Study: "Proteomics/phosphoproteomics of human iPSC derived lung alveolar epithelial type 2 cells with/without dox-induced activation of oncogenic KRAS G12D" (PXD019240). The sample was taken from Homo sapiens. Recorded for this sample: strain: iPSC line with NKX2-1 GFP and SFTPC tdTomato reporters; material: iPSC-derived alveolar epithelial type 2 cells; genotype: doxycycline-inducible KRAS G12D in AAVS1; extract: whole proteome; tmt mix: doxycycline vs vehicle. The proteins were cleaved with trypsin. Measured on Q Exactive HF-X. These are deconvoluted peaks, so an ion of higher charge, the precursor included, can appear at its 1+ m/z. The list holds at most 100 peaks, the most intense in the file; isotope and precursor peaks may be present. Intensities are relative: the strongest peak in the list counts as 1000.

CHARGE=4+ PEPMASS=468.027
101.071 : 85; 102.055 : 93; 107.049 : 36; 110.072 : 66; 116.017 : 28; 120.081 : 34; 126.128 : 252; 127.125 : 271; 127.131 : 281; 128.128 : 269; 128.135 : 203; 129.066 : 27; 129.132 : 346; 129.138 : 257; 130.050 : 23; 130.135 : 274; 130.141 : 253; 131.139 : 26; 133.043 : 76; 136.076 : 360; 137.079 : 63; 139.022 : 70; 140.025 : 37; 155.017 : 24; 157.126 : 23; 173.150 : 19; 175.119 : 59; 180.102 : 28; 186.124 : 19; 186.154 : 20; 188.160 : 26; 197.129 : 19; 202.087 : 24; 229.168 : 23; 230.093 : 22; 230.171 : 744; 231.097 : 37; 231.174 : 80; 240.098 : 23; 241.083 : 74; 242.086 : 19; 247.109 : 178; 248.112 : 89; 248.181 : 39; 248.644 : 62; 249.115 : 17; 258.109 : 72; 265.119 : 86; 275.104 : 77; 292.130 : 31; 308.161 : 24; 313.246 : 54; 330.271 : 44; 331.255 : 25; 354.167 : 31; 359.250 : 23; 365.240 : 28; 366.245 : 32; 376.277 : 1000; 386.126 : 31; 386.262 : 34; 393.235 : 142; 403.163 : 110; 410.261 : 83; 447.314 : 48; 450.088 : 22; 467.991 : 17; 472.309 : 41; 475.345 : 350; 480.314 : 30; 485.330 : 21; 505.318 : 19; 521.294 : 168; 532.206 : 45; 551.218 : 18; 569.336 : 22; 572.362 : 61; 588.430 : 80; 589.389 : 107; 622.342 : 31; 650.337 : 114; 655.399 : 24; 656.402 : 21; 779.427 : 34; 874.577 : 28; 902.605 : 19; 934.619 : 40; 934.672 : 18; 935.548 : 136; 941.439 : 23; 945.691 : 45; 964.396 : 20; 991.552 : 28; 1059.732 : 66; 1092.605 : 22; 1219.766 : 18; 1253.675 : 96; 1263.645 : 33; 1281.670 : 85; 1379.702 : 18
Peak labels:
101.071 immonium Q
102.055 immonium E
126.128 tag reporter
127.125 tag reporter
127.131 tag reporter
128.128 tag reporter
128.135 tag reporter
129.132 tag reporter
129.138 tag reporter
130.135 tag reporter
130.141 tag reporter
131.139 tag reporter
133.043 immonium C(cam)
136.076 immonium Y
137.079 immonium Y M+1
230.171 tag ion
231.174 tag ion M+1
359.250 y1-NH3
365.240 a1
376.277 y1
393.235 b1
475.345 y2
521.294 b2
588.430 y3
622.342 a3
650.337 b3
945.691 y4
1059.732 y5
1219.766 y6
1253.675 a6
1281.670 b6
Proposed peptide: [+229.1629]-YQEC[+57.0215]NK[+229.1629]IVK[+229.1629]
P(correct): 99%
Modified residues: a TMT 6/10/11-plex tag on the N-terminus, carbamidomethylation on C4, a TMT 6/10/11-plex tag on K6 and a TMT 6/10/11-plex tag on K9
Formula: C75[13C]12H144N17[15N]3O22S
Calculated mass: 1868.0798 Da
Explained intensity: 69%
Bond coverage: 8 of 8
Protein match: Serine/threonine-protein phosphatase 5 (PPP5C, P53041)
Location: 136-144
Protein's organism: Homo sapiens
Order taken from the database: none